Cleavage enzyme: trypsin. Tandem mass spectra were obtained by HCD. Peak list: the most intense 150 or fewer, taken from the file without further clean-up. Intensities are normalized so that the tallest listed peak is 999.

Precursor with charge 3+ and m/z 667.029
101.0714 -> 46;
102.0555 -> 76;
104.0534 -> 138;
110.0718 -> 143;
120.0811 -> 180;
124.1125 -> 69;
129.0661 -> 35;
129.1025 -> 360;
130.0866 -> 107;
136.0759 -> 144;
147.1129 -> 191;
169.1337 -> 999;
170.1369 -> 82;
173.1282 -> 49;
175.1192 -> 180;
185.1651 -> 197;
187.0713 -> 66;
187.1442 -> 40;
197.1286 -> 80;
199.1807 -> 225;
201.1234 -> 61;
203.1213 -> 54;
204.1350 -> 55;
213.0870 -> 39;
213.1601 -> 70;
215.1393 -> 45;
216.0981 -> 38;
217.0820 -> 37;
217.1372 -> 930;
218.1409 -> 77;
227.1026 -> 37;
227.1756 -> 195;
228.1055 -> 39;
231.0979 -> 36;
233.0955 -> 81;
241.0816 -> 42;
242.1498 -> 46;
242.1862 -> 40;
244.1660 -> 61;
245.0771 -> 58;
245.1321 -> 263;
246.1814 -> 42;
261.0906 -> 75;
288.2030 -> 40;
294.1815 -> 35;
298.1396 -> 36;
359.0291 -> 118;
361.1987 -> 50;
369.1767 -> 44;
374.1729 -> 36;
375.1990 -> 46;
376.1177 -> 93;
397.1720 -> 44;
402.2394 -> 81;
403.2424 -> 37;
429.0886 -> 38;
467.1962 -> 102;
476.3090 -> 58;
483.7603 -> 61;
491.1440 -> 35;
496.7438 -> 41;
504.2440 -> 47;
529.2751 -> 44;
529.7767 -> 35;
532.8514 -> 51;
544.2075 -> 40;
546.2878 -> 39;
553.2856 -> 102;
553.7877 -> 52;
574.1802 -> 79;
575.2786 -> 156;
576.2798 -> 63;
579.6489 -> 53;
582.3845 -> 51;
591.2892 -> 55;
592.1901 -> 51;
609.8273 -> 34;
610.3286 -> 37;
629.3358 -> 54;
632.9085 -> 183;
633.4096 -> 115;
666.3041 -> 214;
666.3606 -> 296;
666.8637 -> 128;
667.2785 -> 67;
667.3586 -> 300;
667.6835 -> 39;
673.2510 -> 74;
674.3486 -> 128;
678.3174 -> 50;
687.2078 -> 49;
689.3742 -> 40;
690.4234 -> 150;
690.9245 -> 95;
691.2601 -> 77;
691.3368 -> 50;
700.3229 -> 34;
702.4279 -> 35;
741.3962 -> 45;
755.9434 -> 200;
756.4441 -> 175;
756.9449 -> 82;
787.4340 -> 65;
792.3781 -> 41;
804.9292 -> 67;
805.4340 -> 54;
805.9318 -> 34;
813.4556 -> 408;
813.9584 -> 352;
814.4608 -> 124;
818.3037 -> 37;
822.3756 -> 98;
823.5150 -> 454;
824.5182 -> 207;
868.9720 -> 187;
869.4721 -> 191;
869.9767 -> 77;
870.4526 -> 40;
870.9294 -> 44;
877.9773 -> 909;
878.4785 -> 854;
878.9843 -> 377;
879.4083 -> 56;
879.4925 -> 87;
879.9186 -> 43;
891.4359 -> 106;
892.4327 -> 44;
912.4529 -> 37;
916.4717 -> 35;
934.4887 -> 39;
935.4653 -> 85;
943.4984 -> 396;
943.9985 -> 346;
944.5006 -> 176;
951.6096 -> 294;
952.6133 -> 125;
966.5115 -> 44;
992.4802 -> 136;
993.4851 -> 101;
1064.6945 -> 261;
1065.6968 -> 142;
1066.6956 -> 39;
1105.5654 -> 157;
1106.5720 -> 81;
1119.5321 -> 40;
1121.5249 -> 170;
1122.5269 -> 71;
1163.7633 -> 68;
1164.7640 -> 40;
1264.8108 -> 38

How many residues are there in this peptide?
Residues: 17.

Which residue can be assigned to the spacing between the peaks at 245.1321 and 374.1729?
Subtraction gives 129.0408, which matches the residue mass of glutamate (E) (129.0426).

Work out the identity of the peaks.
imm Q = 101.0714; imm E = 102.0555; imm M = 104.0534; y1-H2O = 129.1025; y1-NH3 = 130.0866; y1 = 147.1129; y3++ = 173.1282; int VI-CO = 185.1651; int TV = 201.1234; int VI = 213.1601; int DT = 217.0820; a2 = 217.1372; a2 M+1 = 218.1409; int ME-CO = 233.0955; int IK = 242.1862; int ED = 245.0771; b2 = 245.1321; y2 = 246.1814; int ME = 261.0906; b3 = 374.1729; int MED = 376.1177; y8++ = 476.3090; int EDMD = 491.1440; y9++ = 532.8514; y10++ = 582.3845; y16+++ = 629.3358; y11++ = 632.9085; y11++ M+1 = 633.4096; y12++ = 690.4234; y12++ M+1 = 690.9245; y13++ = 755.9434; y13++ M+1 = 756.4441; y13++ M+2 = 756.9449; y14++ = 813.4556; y14++ M+1 = 813.9584; y14++ M+2 = 814.4608; b7-H2O = 818.3037; y7 = 823.5150; y7 M+1 = 824.5182; y15-H2O++ = 868.9720; y15-H2O++ M+1 = 869.4721; y15-H2O++ M+2 = 869.9767; y15++ = 877.9773; y15++ M+1 = 878.4785; y15++ M+2 = 878.9843; y15++ M+3 = 879.4925; y16-H2O++ = 934.4887; y16++ = 943.4984; y16++ M+1 = 943.9985; y16++ M+2 = 944.5006; y8 = 951.6096; y8 M+1 = 952.6133; y9 = 1064.6945; y9 M+1 = 1065.6968; y9 M+2 = 1066.6956; y10 = 1163.7633; y10 M+1 = 1164.7640; y11 = 1264.8108

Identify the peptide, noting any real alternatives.
LMEDMDTVIKPRPQVVK
How sure: high
Other contenders: nothing close